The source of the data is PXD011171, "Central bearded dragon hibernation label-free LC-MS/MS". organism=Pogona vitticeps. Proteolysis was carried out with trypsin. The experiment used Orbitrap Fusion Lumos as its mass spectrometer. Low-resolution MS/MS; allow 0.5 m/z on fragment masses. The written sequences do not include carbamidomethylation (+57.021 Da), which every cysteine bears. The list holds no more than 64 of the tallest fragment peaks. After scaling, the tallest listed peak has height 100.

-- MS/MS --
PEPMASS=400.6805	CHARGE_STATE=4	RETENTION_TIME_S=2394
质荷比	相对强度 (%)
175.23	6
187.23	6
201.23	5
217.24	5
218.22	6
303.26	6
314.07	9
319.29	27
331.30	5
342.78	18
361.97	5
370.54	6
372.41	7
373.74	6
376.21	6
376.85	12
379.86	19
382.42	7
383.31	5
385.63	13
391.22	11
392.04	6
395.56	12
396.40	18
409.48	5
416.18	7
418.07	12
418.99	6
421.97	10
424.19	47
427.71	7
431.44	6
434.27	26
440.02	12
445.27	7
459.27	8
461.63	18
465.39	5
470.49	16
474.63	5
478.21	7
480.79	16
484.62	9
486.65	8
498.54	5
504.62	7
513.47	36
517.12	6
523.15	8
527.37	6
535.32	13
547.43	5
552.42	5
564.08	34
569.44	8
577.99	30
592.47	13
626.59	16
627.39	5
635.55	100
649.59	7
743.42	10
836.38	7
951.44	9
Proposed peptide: CGLDEFRCKDSGR (0.99)
Mods: only the fixed ones | Chemical formula: C63H102N22O23S2 | Theoretical neutral mass: 1598.6930 Da | Matched intensity: 48% | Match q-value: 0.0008 | From protein: Prolow-density lipoprotein receptor-related protein 1 isoform X1 (LRP1, A0A6J0SDP0) | Protein positions: 3566-3578 | Organism: Pogona vitticeps | Stretches of unproven order: F6-K9, S11-G12
Fragment annotation: {"y(10)++": 635.55, "y(10)+++": 424.19, "y(8)++": 513.47, "y(9)++": 577.99, "y(3)+": 319.29, "y(4)+": 434.27, "y(11)+++": 461.63, "y(8)+++": 342.78, "precursor-H2O++++": 396.40, "y(12)+++": 480.79, "y(9)+++": 385.63, "y(7)++ or b(7)++": 440.02, "y(4)-H2O+": 416.18, "y(1)+": 175.23, "b(3)+": 331.30}